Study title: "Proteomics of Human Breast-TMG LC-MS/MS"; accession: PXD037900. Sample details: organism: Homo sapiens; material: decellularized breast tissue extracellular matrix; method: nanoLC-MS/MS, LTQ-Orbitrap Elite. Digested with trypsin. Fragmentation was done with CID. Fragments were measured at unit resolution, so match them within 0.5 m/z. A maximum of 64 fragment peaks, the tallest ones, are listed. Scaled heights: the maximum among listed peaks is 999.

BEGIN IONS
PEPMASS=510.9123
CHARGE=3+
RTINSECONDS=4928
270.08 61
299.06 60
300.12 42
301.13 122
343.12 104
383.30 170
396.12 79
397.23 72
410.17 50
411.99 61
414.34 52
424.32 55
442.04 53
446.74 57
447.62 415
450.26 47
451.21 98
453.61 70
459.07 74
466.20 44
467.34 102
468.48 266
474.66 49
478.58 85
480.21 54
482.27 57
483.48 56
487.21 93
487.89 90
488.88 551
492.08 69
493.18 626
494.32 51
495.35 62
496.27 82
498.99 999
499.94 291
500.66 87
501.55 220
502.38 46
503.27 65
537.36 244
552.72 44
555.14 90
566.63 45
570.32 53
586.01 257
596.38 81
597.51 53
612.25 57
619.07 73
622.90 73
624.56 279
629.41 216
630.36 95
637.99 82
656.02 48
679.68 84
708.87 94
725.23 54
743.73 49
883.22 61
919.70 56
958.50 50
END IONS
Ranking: not identified
Precursor neutral mass: 1529.715 Da